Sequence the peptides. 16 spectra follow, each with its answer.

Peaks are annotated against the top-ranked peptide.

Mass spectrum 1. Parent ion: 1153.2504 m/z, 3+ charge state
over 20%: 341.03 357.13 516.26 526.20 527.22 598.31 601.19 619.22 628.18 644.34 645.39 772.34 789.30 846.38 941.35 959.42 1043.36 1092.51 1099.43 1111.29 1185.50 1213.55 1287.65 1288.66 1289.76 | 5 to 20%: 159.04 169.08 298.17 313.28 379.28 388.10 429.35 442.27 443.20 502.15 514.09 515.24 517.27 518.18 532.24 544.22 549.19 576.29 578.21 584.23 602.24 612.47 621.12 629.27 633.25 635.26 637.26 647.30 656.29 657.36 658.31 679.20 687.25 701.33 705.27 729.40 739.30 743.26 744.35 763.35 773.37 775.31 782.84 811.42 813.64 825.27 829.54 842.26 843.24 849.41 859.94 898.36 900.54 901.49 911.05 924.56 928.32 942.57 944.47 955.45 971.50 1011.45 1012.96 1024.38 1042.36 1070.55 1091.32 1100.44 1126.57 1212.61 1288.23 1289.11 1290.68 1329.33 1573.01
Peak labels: 159.04 [imm(W)] | 388.10 [b4-H2O or y4] | 429.35 [y8 2+] | 502.15 [b5-H2O] | 516.26 [y5] | 601.19 [b6-H2O] | 619.22 [b6] | 644.34 [y12 2+] | 645.39 [y6] | 729.40 [y14 2+] | 744.35 [y7] | 772.34 [b8-NH3] | 789.30 [b8] | 846.38 [b9] | 944.47 [y9] | 959.42 [b10] | 1287.65 [y12]
Leading candidate: SC(cam)GTNVVAGISPGEGGEEWLGIPVFSLVEQAVAK - 0.99
Mass error: +1.7 ppm; Share of listed intensity explained: 24%; From protein: Succinyl-CoA synthetase (ADP-forming) alpha subunit (Tery_2751, Q110Z0); Organism: Trichodesmium erythraeum

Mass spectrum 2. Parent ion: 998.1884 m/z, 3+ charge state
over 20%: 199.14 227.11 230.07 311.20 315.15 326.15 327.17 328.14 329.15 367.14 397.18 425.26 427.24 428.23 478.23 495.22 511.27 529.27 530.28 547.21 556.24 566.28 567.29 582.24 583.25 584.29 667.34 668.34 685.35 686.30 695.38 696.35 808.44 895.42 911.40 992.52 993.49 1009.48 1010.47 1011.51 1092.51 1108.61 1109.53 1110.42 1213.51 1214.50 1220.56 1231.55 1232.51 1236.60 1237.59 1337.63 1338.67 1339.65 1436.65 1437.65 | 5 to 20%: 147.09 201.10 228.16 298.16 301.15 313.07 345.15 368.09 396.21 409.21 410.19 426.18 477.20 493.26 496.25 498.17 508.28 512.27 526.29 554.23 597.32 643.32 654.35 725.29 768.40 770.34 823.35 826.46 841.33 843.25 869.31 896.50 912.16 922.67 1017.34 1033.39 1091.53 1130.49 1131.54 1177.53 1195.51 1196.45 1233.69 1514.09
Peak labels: 147.09 [y1] | 345.15 [b4] | 367.14 [y3] | 477.20 [y4-H2O] | 478.23 [y4-NH3] | 495.22 [y4] | 547.21 [b6] | 582.24 [y5] | 583.25 [y5 13C] | 695.38 [y6] | 768.40 [y14 2+] | 808.44 [y7] | 841.33 [b9-H2O] | 895.42 [y8] | 896.50 [y8 13C] | 1009.48 [y9] | 1010.47 [y9 13C] | 1017.34 [b11 or y19 2+] | 1091.53 [y10-NH3] | 1108.61 [y10] | 1130.49 [b12] | 1213.51 [b13-H2O] | 1231.55 [b13] | 1232.51 [b13 13C] | 1236.60 [y11] | 1337.63 [y12] | 1338.67 [y12 13C] | 1436.65 [y13] | 1437.65 [y13 13C]
Leading candidate: VGSTTTPNTTGLTPEVVTQVNSLLSQGYK - 0.99
Mass error: +1.1 ppm; Share of listed intensity explained: 38%; From protein: Carboxysome assembly protein CcmM (Tery_3849, Q10XY3); Organism: Trichodesmium erythraeum

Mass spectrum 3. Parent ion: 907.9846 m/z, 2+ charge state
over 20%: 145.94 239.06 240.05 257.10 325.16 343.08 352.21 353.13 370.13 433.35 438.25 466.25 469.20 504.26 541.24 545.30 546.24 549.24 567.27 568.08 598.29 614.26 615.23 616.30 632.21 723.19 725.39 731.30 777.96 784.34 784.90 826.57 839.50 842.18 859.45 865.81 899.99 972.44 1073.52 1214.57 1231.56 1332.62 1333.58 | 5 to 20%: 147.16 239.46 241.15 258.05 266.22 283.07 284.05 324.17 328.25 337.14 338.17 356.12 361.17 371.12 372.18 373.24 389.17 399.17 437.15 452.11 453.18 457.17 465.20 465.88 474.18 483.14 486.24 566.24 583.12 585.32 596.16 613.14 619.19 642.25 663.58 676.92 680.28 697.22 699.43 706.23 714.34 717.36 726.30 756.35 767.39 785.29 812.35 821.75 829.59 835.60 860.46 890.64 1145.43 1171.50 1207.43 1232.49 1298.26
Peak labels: 239.06 [b2-H2O] | 257.10 [b2] | 352.21 [b3-H2O] | 353.13 [b3-NH3] | 370.13 [b3] | 372.18 [y3-NH3] | 389.17 [y3] | 465.20 [b4-H2O] | 466.25 [b4-NH3] | 483.14 [b4] | 504.26 [y4] | 566.24 [b5-H2O] | 567.27 [b5-NH3] | 614.26 [y5-H2O] | 615.23 [y5-NH3] | 632.21 [y5] | 723.19 [y13 2+] | 725.39 [b7-NH3] | 731.30 [y6] | 859.45 [y7] | 860.46 [y7 13C] | 972.44 [y8] | 1073.52 [y9] | 1214.57 [y11-NH3] | 1231.56 [y11] | 1232.49 [y11 13C] | 1332.62 [y12] | 1333.58 [y12 13C]
Leading candidate: QQIITSATLQVQDNQK - 0.99
Mass error: +0.7 ppm; Share of listed intensity explained: 40%; From protein: demethylphylloquinone reductase (Tery_3661, Q10YF1); Organism: Trichodesmium erythraeum

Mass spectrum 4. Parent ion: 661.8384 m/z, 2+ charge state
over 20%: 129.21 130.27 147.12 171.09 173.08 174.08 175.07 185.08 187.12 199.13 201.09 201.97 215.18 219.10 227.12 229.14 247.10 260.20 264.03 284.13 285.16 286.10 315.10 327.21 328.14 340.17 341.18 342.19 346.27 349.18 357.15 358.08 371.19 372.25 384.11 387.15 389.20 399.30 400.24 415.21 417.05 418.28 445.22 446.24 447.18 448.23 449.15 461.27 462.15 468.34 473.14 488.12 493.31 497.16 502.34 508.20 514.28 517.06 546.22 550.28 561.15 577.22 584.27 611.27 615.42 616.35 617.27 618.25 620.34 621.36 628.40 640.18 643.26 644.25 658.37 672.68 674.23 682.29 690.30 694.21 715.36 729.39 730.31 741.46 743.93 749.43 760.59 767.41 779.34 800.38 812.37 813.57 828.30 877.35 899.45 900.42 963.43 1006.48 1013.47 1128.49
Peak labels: 147.12 [y1] | 219.10 [a2] | 247.10 [b2] | 260.20 [y2] | 389.20 [y3] | 447.18 [b4] | 502.34 [y4] | 561.15 [b5] | 615.42 [y5] | 963.43 [y8]
Leading candidate: MDLSNM(ox)IIELK - 0.99
Mass error: +0.1 ppm; Share of listed intensity explained: 14%; From protein: Band 7 protein (Tery_0313, Q119N5); Organism: Trichodesmium erythraeum

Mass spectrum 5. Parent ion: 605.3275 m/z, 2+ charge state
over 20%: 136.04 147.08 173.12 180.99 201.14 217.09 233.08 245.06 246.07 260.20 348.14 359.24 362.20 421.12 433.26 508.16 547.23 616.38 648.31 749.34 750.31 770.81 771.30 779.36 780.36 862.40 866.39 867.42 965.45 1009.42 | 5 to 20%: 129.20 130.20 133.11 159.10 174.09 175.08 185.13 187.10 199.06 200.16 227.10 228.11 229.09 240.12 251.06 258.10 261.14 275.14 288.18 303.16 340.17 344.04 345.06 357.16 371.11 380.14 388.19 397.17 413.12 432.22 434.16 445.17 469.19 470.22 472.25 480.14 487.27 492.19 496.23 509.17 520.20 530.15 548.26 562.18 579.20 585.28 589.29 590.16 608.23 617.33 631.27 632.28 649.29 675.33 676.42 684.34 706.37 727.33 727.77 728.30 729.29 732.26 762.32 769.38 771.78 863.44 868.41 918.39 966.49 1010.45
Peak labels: 147.08 [y1] | 173.12 [a2] | 201.14 [b2] | 258.10 [y2-NH3] | 275.14 [y2] | 348.14 [b3] | 362.20 [y3] | 433.26 [y4 or a4] | 547.23 [y5] | 548.26 [y5 13C] | 631.27 [y6-NH3] | 648.31 [y6] | 649.29 [y6 13C] | 749.34 [y7] | 750.31 [y7 13C] | 862.40 [y8] | 863.44 [y8 13C] | 918.39 [b9-NH3] | 1009.42 [y9] | 1010.45 [y9 13C]
Leading candidate: SLFLTTNASQK - 0.99
Mass error: +0.3 ppm; Share of listed intensity explained: 29%; From protein: DUF1400 domain-containing protein (Tery_0502, Q118W7); Organism: Trichodesmium erythraeum

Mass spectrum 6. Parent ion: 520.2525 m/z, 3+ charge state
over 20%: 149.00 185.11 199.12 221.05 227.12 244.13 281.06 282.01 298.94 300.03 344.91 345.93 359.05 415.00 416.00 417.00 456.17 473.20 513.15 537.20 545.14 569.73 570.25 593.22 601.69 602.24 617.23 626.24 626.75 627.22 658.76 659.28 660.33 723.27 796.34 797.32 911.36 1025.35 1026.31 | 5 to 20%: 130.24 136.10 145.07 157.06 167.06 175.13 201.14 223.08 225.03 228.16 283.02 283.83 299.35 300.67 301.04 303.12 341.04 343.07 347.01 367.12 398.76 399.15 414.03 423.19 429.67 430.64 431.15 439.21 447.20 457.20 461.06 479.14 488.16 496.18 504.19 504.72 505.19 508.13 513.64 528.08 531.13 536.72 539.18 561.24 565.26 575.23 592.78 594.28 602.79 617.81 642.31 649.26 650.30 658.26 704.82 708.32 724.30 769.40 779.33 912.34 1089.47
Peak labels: 145.07 [b2] | 157.06 [y1-H2O] | 175.13 [y1] | 244.13 [b3] | 423.19 [y3] | 430.64 [y6 2+] | 488.16 [y7 2+] | 537.20 [y4] | 545.14 [y8 2+] | 601.69 [y9 2+] | 658.26 [y10 2+] | 723.27 [y5] | 724.30 [y5 13C] | 1089.47 [y8]
Leading candidate: SGVLLNDHWNTM(ox)R - 0.90
Mass error: -0.1 ppm; Share of listed intensity explained: 15%; From protein: Glycosyl transferase, family 2 (Tery_1492, Q115P5); Organism: Trichodesmium erythraeum

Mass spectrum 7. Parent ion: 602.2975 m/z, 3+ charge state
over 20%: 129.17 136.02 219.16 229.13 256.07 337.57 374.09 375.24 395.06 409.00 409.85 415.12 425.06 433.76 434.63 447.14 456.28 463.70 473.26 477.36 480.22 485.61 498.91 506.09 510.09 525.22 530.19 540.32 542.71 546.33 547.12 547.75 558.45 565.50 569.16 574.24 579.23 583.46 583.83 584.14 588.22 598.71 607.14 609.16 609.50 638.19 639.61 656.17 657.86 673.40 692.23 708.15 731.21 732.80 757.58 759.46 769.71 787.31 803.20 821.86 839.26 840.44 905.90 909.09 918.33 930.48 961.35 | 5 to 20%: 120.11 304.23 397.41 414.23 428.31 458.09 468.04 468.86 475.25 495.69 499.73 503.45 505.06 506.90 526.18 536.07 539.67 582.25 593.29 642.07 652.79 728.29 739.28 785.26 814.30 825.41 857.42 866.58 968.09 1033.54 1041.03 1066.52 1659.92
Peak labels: 229.13 [y2-NH3] | 374.09 [y4] | 458.09 [b4] | 473.26 [y5] | 574.24 [y6] | 657.86 [b13-H2O 2+] | 673.40 [y7] | 731.21 [y15 2+] | 839.26 [y17 2+] | 930.48 [b9] | 1033.54 [y11]
Leading candidate: QNTNTNVSASDVTVAGAR - 0.99
Mass error: -0.2 ppm; Share of listed intensity explained: 16%; From protein: Uncharacterized protein (Tery_4120, Q10X96); Organism: Trichodesmium erythraeum

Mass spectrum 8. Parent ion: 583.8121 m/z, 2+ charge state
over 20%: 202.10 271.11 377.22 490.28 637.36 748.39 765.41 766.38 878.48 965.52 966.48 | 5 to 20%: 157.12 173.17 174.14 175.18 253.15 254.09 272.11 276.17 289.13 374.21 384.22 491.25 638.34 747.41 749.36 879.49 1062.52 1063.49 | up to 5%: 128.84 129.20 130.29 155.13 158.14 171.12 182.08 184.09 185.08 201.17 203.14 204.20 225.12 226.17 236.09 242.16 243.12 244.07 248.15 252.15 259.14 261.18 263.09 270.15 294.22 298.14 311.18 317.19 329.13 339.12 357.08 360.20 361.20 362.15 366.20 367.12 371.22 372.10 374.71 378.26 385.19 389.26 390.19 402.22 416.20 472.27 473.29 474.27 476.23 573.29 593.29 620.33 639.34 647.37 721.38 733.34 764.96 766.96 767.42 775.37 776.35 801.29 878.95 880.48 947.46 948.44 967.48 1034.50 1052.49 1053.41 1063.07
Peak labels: 157.12 [y1-H2O] | 174.14 [a2] | 184.09 [b2-H2O] | 185.08 [b2-NH3] | 202.10 [b2] | 259.14 [y2-NH3] | 271.11 [b3-H2O] | 276.17 [y2] | 289.13 [b3] | 360.20 [y3-NH3] | 361.20 [y3-NH3 13C] | 374.21 [a4] | 377.22 [y3] | 378.26 [y3 13C] | 384.22 [b4-H2O] | 473.29 [y4-NH3] | 490.28 [y4] | 491.25 [y4 13C] | 620.33 [y5-NH3] | 637.36 [y5] | 638.34 [y5 13C] | 747.41 [y6-H2O] | 748.39 [y6-NH3] | 749.36 [y6-NH3 13C] | 765.41 [y6] | 766.38 [y6 13C] | 878.48 [y7] | 948.44 [y8-NH3] | 965.52 [y8] | 966.48 [y8 13C] | 1034.50 [y9-H2O] | 1052.49 [y9] | 1053.41 [y9 13C]
Leading candidate: NSSIQFITTR - 0.99
Mass error: +0.4 ppm; Share of listed intensity explained: 72%; From protein: Acetolactate synthase, large subunit (Tery_1928, Q113Z1); Organism: Trichodesmium erythraeum

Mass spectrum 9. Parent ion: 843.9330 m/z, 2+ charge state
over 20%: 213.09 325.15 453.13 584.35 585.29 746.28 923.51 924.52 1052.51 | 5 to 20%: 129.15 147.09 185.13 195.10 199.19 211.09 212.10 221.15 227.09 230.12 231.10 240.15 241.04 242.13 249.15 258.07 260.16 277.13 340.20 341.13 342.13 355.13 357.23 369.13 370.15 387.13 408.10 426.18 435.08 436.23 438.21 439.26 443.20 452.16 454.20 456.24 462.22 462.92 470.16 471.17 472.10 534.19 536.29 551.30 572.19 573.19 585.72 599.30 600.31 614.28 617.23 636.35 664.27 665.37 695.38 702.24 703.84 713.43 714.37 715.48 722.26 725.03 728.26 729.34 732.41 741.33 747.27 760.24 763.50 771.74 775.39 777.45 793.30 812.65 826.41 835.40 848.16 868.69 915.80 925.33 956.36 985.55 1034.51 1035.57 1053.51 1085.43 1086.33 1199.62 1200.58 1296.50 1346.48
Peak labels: 129.15 [y1-H2O] | 147.09 [y1] | 230.12 [a2] | 240.15 [b2-H2O] | 258.07 [b2] | 260.16 [y2] | 369.13 [b3-H2O] | 387.13 [b3] | 462.22 [y8 2+] | 470.16 [b4-H2O] | 471.17 [b4-NH3] | 472.10 [b4-NH3 13C] | 584.35 [y5] | 585.29 [y5 13C] | 600.31 [y10 2+] | 617.23 [b5-H2O] | 695.38 [y6-H2O] | 713.43 [y6] | 715.48 [y12 2+] | 746.28 [b6-H2O] | 826.41 [y7] | 923.51 [y8] | 924.52 [y8 13C] | 956.36 [b8-H2O] | 1034.51 [y9-H2O] | 1052.51 [y9] | 1053.51 [y9 13C] | 1085.43 [b9-H2O] | 1199.62 [y10] | 1200.58 [b10] | 1296.50 [b11-H2O]
Leading candidate: QEETFEPLEPNIIK - 0.99
Mass error: +0.1 ppm; Share of listed intensity explained: 45%; From protein: Cysteine--tRNA ligase (cysS, Q10XJ9); Organism: Trichodesmium erythraeum

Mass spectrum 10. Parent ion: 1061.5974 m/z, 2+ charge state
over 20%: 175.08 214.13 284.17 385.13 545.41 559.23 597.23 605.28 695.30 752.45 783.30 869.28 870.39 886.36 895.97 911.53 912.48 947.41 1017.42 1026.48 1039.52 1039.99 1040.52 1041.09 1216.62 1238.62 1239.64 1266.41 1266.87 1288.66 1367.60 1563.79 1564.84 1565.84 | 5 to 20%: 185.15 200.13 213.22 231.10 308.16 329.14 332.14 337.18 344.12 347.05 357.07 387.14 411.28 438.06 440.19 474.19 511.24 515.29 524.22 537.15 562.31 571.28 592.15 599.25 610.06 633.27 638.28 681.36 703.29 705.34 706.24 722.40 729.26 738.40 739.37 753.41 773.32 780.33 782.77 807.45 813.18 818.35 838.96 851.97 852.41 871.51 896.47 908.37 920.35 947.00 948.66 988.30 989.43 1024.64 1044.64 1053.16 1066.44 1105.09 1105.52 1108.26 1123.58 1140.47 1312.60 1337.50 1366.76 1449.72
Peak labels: 175.08 [y1] | 231.10 [b2] | 332.14 [b3] | 385.13 [b4-H2O] | 545.41 [y4] | 559.23 [b5] | 638.28 [b6-H2O] | 738.40 [b7-NH3] | 773.32 [y6] | 886.36 [y7] | 895.97 [y16 2+] | 1039.52 [y9-NH3] | 1066.44 [b10] | 1105.52 [b11-H2O] | 1123.58 [b11] | 1266.87 [y11] | 1367.60 [y12] | 1563.79 [y14]
Leading candidate: TETARPVTPLGILVEQLER - 0.99
Mass error: +0.4 ppm; Share of listed intensity explained: 21%; From protein: Caffeoyl-CoA O-methyltransferase (Tery_2976, Q110E0); Organism: Trichodesmium erythraeum

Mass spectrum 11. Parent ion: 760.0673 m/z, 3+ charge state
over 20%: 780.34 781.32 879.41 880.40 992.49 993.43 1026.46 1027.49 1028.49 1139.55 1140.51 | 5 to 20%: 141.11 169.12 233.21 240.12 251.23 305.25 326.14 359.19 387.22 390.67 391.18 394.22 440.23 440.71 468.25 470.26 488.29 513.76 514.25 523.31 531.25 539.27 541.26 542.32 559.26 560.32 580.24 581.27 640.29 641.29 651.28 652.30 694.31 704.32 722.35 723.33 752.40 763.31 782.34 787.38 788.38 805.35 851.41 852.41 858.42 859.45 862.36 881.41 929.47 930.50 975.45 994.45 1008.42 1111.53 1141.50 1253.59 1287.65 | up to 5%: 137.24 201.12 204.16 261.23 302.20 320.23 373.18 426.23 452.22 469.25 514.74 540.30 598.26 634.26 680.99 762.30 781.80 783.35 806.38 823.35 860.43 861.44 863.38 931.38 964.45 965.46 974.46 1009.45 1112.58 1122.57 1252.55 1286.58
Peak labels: 204.16 [y2] | 233.21 [b2-H2O] | 251.23 [b2] | 305.25 [y3] | 320.23 [b3-H2O] | 326.14 [b7 2+] | 390.67 [b8 2+] | 394.22 [y7 2+] | 440.23 [b9 2+] | 452.22 [b4] | 468.25 [y4] | 469.25 [y4 13C] | 513.76 [y10 2+] | 523.31 [b5] | 539.27 [y5] | 540.30 [y5 13C] | 580.24 [b6] | 581.27 [b6 13C] | 634.26 [b7-NH3] | 640.29 [y6] | 641.29 [y6 13C] | 651.28 [b7] | 652.30 [b7 13C] | 762.30 [b8-H2O] | 763.31 [b8-NH3] | 780.34 [b8] | 781.32 [b8 13C] | 787.38 [y7] | 851.41 [a9] | 858.42 [y8] | 859.45 [y8 13C] | 862.36 [b9-NH3] | 863.38 [b9-NH3 13C] | 879.41 [b9] | 880.40 [b9 13C] | 929.47 [y9] | 974.46 [b10-H2O] | 975.45 [b10-NH3] | 992.49 [b10] | 993.43 [b10 13C] | 1026.46 [y10] | 1027.49 [y10 13C] | 1139.55 [y11 or b11] | 1252.55 [b12] | 1286.58 [y12]
Leading candidate: HLSNAGAEVLFIPAAFTAYTGK - 0.99
Mass error: +0.3 ppm; Share of listed intensity explained: 68%; From protein: Nitrilase/cyanide hydratase and apolipoprotein N-acyltransferase (Tery_1632, Q115B6); Organism: Trichodesmium erythraeum

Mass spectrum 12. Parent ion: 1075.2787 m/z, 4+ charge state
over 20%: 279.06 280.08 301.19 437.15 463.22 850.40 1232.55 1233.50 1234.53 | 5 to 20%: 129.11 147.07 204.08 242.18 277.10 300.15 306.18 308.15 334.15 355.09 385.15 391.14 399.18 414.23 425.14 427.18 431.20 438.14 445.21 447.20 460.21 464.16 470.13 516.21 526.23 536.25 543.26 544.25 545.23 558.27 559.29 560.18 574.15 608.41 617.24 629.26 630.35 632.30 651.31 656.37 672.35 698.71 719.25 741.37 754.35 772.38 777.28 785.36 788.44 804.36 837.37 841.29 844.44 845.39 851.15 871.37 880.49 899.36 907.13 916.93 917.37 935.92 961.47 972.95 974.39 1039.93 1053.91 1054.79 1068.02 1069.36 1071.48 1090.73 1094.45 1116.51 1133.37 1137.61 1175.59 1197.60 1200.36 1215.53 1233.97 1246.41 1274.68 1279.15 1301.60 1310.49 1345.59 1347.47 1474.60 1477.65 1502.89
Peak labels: 129.11 [y1-H2O] | 147.07 [y1] | 204.08 [y2] | 301.19 [y3] | 308.15 [b2] | 414.23 [y4] | 437.15 [b3] | 438.14 [b3 13C] | 536.25 [b4] | 844.44 [y8] | 1232.55 [b10] | 1233.50 [b10 13C] | 1345.59 [y12]
Leading candidate: C(cam)FEVTDETLHTVFNHLYTQGVAFDQM(ox)ILKPSM(ox)VIPGK - 0.90
Mass error: -0.9 ppm; Share of listed intensity explained: 27%; From protein: Probable fructose-bisphosphate aldolase class 1 (Tery_1687, Q114W6); Organism: Trichodesmium erythraeum

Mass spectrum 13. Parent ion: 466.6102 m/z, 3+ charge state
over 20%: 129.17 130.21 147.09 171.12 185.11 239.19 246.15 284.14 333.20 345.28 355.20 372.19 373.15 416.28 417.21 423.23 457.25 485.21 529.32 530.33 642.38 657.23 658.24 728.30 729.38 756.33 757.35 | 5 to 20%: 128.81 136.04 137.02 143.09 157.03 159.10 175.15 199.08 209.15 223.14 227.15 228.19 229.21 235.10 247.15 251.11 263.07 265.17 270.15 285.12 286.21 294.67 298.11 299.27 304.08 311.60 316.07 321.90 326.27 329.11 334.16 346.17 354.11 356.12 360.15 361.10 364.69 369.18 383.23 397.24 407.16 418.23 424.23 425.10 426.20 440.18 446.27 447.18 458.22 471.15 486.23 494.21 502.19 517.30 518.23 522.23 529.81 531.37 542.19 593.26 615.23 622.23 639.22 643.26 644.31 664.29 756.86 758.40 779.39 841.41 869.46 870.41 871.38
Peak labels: 136.04 [imm(Y)] | 147.09 [y1] | 235.10 [b2] | 246.15 [y2] | 265.17 [y5 2+] | 321.90 [y6 2+] | 329.11 [b6 2+] | 345.28 [y3] | 354.11 [b3-H2O] | 372.19 [b3] | 373.15 [b3 13C] | 416.28 [y4] | 417.21 [y4 13C] | 457.25 [y9 2+ or a4] | 485.21 [b4] | 486.23 [b4 13C] | 529.32 [y5] | 542.19 [b5] | 639.22 [b6-H2O] | 642.38 [y6] | 657.23 [b6] | 658.24 [b6 13C] | 756.33 [b7] | 869.46 [b8]
Leading candidate: YAHIGDVIIAVVK - 0.99
Mass error: +0.7 ppm; Share of listed intensity explained: 45%; From protein: Large ribosomal subunit protein uL14 (rplN, Q110B7); Organism: Trichodesmium erythraeum

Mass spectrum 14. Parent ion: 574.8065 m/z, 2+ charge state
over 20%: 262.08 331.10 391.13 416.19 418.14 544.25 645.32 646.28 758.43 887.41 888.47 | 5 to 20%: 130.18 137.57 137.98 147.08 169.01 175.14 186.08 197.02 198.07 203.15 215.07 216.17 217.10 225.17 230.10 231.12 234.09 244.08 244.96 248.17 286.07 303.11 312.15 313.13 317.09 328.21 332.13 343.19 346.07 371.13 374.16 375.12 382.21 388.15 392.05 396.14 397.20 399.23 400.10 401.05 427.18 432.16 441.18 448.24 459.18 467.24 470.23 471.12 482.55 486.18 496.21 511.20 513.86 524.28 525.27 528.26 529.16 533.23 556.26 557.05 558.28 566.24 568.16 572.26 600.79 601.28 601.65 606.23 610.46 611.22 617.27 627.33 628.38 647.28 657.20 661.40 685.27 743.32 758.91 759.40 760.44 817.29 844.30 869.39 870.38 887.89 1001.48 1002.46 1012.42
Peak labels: 175.14 [y1] | 234.09 [a2] | 244.08 [b2-H2O] | 244.96 [b2-NH3] | 262.08 [b2] | 286.07 [y2-NH3] | 303.11 [y2] | 374.16 [b3-NH3] | 391.13 [b3] | 399.23 [y3-NH3] | 416.19 [y3] | 486.18 [b4-H2O] | 544.25 [y4] | 627.33 [y5-H2O] | 645.32 [y5] | 646.28 [y5 13C] | 758.43 [y6] | 869.39 [y7-H2O] | 887.41 [y7] | 1001.48 [y8] | 1002.46 [y8 13C]
Leading candidate: FNEITQIQR - 0.99
Mass error: -0.1 ppm; Share of listed intensity explained: 43%; From protein: DUF4168 domain-containing protein (Tery_0198, Q119Y7); Organism: Trichodesmium erythraeum

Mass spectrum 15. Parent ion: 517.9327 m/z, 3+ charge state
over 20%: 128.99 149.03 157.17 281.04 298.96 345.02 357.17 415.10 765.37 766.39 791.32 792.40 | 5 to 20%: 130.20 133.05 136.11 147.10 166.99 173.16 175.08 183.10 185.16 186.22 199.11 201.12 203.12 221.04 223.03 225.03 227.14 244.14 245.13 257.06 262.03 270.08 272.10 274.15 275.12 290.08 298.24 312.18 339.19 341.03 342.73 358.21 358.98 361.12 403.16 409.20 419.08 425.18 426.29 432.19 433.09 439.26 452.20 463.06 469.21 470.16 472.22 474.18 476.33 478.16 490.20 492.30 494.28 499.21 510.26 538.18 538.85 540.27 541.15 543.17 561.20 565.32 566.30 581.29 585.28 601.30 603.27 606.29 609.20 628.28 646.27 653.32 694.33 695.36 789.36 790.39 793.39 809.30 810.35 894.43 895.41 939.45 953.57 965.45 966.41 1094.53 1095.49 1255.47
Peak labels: 128.99 [y1-H2O] | 147.10 [y1] | 157.17 [a2] | 185.16 [b2] | 298.24 [b3] | 298.96 [y8 3+] | 339.19 [y3-H2O] | 357.17 [y3] | 476.33 [y4-H2O] | 494.28 [y4] | 565.32 [y5] | 566.30 [y5 13C] | 628.28 [y11 2+] | 694.33 [y6] | 765.37 [y7] | 894.43 [y8] | 965.45 [y9] | 1094.53 [y10]
Leading candidate: LAIC(cam)EAEAEAHPLK - 0.99
Mass error: -0.0 ppm; Share of listed intensity explained: 28%; From protein: DSH-like (Tery_3461, Q10YX1); Organism: Trichodesmium erythraeum

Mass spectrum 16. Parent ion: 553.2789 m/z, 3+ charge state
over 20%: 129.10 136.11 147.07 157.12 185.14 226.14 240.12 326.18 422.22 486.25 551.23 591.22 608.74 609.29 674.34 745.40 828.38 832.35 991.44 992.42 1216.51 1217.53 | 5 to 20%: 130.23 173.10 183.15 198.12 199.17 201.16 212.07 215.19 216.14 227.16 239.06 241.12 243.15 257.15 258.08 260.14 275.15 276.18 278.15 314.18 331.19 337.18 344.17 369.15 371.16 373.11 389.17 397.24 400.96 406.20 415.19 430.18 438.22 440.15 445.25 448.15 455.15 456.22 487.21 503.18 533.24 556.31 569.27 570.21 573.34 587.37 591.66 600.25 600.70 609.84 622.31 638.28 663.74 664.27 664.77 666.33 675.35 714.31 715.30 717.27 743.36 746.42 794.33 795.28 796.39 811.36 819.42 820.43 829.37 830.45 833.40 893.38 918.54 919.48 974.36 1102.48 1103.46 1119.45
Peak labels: 129.10 [y1-H2O] | 136.11 [imm(Y)] | 147.07 [y1] | 157.12 [a2] | 185.14 [b2] | 257.15 [y2-H2O] | 275.15 [y2] | 276.18 [y4 2+] | 314.18 [b3] | 422.22 [y3] | 533.24 [y4-H2O] | 551.23 [y4] | 609.29 [y9 2+] | 714.31 [y5] | 715.30 [y5 13C] | 794.33 [y12 2+] | 811.36 [y6-NH3] | 828.38 [y6] | 829.37 [y6 13C] | 974.36 [y7-NH3] | 991.44 [y7] | 992.42 [y7 13C] | 1102.48 [y8-NH3] | 1119.45 [y8] | 1216.51 [y9] | 1217.53 [y9 13C]
Leading candidate: ALEQPQYNYEFKK - 0.99
Mass error: +0.1 ppm; Share of listed intensity explained: 41%; From protein: SSU ribosomal protein S1P (Tery_2502, Q111W5); Organism: Trichodesmium erythraeum

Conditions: The material is from Trichodesmium erythraeum IMS101. Conditions of this sample: strain: IMS101. The sample was digested using trypsin. The spectra were recorded on Orbitrap Fusion. Expect fragment mass errors of up to 0.5 m/z.